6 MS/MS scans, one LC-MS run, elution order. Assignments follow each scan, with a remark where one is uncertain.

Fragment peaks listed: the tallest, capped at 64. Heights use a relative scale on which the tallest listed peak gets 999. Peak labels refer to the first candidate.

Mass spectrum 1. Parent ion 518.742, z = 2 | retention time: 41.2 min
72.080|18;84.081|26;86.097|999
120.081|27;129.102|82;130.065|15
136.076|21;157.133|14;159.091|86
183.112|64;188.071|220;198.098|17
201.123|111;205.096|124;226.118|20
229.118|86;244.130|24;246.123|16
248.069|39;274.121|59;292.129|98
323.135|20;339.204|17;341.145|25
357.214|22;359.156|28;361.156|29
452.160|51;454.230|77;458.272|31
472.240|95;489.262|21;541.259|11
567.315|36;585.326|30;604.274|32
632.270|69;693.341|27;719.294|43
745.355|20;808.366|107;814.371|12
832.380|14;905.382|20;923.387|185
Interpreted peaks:
| m/z | ion |
|---|---|
| 84.081 | immonium K-NH3 |
| 86.097 | immonium L/I |
| 159.091 | immonium W |
| 201.123 | a2+ |
| 205.096 | y1+ |
| 229.118 | b2+ |
| 244.130 | int(DK) |
| 248.069 | int(C(cam)S) |
| 274.121 | y2-H2O+ |
| 292.129 | y2+ |
| 357.214 | int(DKL) |
| 359.156 | int(DDK) |
| 361.156 | int(LC(cam)S) |
| 452.160 | y3+ |
| 454.230 | b4-H2O+ |
| 472.240 | b4+ |
| 567.315 | b5-H2O+ |
| 585.326 | b5+ |
| 693.341 | y5+ |
| 745.355 | b6+ |
| 808.366 | y6+ |
| 814.371 | b7-H2O+ |
| 832.380 | b7+ |
| 905.382 | y7-H2O+ |
| 923.387 | y7+ |
Top candidate: IDDKLC(cam)SW
Confidence: very high

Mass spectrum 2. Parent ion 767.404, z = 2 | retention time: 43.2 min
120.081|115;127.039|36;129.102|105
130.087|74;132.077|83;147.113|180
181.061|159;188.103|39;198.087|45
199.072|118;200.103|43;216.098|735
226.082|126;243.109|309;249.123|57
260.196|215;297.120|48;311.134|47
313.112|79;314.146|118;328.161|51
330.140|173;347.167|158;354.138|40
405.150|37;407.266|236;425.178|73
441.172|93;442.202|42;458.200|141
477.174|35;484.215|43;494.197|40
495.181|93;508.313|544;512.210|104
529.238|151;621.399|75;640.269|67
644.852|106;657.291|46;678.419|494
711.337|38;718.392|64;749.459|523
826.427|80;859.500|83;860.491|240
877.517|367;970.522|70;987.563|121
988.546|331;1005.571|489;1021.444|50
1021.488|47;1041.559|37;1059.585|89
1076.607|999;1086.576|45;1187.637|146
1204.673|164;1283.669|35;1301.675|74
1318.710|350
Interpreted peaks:
| m/z | ion |
|---|---|
| 120.081 | immonium F |
| 129.102 | y1-H2O+ |
| 130.087 | y1-NH3+ |
| 147.113 | y1+ |
| 188.103 | a2+ |
| 198.087 | b2-H2O+ |
| 199.072 | b2-NH3+ |
| 200.103 | int(QA) |
| 216.098 | b2+ |
| 243.109 | int(QN) |
| 249.123 | int(TF) |
| 260.196 | y2+ |
| 313.112 | b3-NH3+ |
| 314.146 | int(NQA) |
| 328.161 | int(QAQ) |
| 330.140 | b3+ |
| 407.266 | y3+ |
| 441.172 | b4-NH3+ |
| 442.202 | int(QNQA) |
| 458.200 | b4+ |
| 508.313 | y4+ |
| 512.210 | b5-NH3+ |
| 529.238 | b5+ |
| 621.399 | y5+ |
| 640.269 | b6-NH3+ |
| 657.291 | b6+ |
| 678.419 | y6+ |
| 749.459 | y7+ |
| 859.500 | y8-H2O+ |
| 860.491 | y8-NH3+ |
| 877.517 | y8+ |
| 987.563 | y9-H2O+ |
| 988.546 | y9-NH3+ |
| 1005.571 | y9+ |
| 1059.585 | y10-NH3+ |
| 1076.607 | y10+ |
| 1187.637 | y11-NH3+ |
| 1204.673 | y11+ |
| 1301.675 | y12-NH3+ |
| 1318.710 | y12+ |
Top candidate: SQNQAQQAGITFLK
Confidence: very high

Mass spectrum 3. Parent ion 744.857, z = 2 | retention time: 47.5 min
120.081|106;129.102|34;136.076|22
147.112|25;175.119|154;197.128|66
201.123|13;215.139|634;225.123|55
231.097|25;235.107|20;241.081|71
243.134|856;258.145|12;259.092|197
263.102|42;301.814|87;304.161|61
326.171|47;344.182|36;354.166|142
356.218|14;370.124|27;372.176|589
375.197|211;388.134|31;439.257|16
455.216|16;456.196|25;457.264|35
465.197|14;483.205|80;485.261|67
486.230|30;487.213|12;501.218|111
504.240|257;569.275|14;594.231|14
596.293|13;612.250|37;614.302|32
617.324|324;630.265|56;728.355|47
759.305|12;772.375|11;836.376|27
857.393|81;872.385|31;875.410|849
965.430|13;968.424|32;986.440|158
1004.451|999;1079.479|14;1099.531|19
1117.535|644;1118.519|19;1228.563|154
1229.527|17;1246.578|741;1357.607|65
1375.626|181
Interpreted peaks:
| m/z | ion |
|---|---|
| 129.102 | y1-H2O+ |
| 147.112 | y1+ |
| 215.139 | a2+ |
| 225.123 | b2-H2O+ |
| 231.097 | int(EE-CO) |
| 241.081 | int(EE-H2O) |
| 243.134 | b2+ |
| 259.092 | int(EE) |
| 344.182 | a3+ |
| 354.166 | b3-H2O+ |
| 372.176 | b3+ |
| 457.264 | a4+ |
| 485.261 | b4+ |
| 501.218 | int(EELE) |
| 596.293 | b5-H2O+ |
| 614.302 | b5+ |
| 857.393 | b7+ |
| 875.410 | y7+ |
| 968.424 | b8-H2O+ |
| 986.440 | b8+ |
| 1004.451 | y8+ |
| 1099.531 | y9-H2O+ |
| 1117.535 | y9+ |
| 1228.563 | y10-H2O+ |
| 1229.527 | b10+ |
| 1246.578 | y10+ |
| 1357.607 | y11-H2O+ |
| 1375.626 | y11+ |
Top candidate: IEELENEEQDLK
Confidence: moderate

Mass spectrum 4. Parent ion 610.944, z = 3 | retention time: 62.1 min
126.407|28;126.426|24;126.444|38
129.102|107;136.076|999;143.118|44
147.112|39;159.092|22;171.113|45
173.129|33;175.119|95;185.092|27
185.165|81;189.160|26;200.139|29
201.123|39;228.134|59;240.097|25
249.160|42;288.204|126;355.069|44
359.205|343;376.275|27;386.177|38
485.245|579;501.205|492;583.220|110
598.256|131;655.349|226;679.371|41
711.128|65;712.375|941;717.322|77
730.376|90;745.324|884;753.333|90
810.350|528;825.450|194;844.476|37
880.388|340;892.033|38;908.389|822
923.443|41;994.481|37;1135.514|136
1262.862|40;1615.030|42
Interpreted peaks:
| m/z | ion |
|---|---|
| 136.076 | immonium Y |
| 143.118 | int(IG-CO) |
| 171.113 | int(IG) |
| 175.119 | y1+ |
| 185.092 | int(PS) |
| 228.134 | int(IGG) |
| 359.205 | y3+ |
| 386.177 | b3+ |
| 485.245 | y5-H3PO4+ |
| 501.205 | b4+ |
| 583.220 | y5+ |
| 598.256 | b5+ |
| 655.349 | y7-H3PO4+ |
| 712.375 | y8-H3PO4+ |
| 745.324 | b6+ |
| 753.333 | y7+ |
| 810.350 | y8+ |
| 825.450 | y9-H3PO4+ |
| 880.388 | a7+ |
| 908.389 | b7+ |
| 923.443 | y9+ |
| 1135.514 | b10+ |
Top candidate: NRDDPFYIGGLGS(ph)PSR
Confidence: very high

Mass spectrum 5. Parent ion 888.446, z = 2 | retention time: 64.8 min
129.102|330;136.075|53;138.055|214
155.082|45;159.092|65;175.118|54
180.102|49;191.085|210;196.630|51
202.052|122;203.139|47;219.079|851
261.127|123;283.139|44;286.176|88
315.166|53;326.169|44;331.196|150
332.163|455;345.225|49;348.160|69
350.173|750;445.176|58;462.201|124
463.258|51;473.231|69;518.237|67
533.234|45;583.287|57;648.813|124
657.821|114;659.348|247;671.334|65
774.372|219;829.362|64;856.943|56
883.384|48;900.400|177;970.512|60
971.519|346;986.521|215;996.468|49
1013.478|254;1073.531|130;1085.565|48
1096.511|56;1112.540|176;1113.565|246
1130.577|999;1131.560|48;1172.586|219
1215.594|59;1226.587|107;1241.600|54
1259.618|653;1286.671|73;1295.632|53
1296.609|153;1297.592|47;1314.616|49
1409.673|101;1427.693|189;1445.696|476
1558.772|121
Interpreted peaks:
| m/z | ion |
|---|---|
| 203.139 | y2+ |
| 286.176 | y3-CH4SO+ |
| 315.166 | int(NSI) |
| 332.163 | y3-H2O+ |
| 348.160 | int(SIM(ox)) |
| 350.173 | y3+ |
| 462.201 | int(NSIM(ox)) |
| 463.258 | y4+ |
| 648.813 | b12-NH3++ |
| 671.334 | b6+ |
| 883.384 | b8-NH3+ |
| 900.400 | b8+ |
| 996.468 | b9-NH3+ |
| 1013.478 | b9+ |
| 1112.540 | b10+ |
| 1226.587 | b11+ |
| 1295.632 | b12-H2O+ |
| 1296.609 | b12-NH3+ |
| 1409.673 | b13-NH3+ |
Top candidate: ALKENDNDIVNSIM(ox)AL
Confidence: very high

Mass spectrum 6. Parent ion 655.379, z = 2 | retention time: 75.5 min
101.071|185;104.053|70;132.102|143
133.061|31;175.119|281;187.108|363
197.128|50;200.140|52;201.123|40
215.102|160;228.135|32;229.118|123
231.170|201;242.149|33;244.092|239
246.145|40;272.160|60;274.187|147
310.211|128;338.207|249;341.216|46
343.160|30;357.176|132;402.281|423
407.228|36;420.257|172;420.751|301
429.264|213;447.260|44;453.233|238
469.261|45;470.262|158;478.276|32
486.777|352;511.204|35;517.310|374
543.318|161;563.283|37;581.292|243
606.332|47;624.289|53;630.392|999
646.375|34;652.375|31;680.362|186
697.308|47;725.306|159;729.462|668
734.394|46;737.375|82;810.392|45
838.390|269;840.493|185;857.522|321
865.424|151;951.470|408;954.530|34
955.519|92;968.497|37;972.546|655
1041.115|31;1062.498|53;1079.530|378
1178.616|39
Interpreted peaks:
| m/z | ion |
|---|---|
| 101.071 | immonium Q |
| 175.119 | y1+ |
| 197.128 | a2+ |
| 200.140 | int(QV-CO) |
| 201.123 | int(ID-CO) |
| 228.135 | int(QV) |
| 229.118 | int(ID) |
| 244.092 | int(DQ) |
| 274.187 | y2+ |
| 310.211 | a3+ |
| 338.207 | b3+ |
| 341.216 | int(QVL) |
| 343.160 | int(DQV) |
| 357.176 | int(IDQ) |
| 402.281 | y3+ |
| 420.257 | y7-H2O++ |
| 420.751 | y7-NH3++ |
| 429.264 | y7++ |
| 453.233 | b4+ |
| 470.262 | int(LIDQ) |
| 486.777 | y8++ |
| 517.310 | y4+ |
| 543.318 | y9++ |
| 563.283 | b5-H2O+ |
| 581.292 | b5+ |
| 630.392 | y5+ |
| 646.375 | prec-H2O++ |
| 680.362 | b6+ |
| 729.462 | y6+ |
| 840.493 | y7-NH3+ |
| 857.522 | y7+ |
| 954.530 | y8-H2O+ |
| 955.519 | y8-NH3+ |
| 972.546 | y8+ |
Top candidate: (pyro)-ELIDQVLDKVR
Confidence: moderate

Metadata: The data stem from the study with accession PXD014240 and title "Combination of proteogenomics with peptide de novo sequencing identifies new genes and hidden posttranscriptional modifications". Sample source (organism): Sordaria macrospora. Conditions of this sample: strain: R19027 (wild type); genotype: wild type; genome: PRJNA391581; material: mycelium; time: 7 days; medium: BMM liquid medium; method: trypsin digestion, pH 8. The sample was digested using trypsin.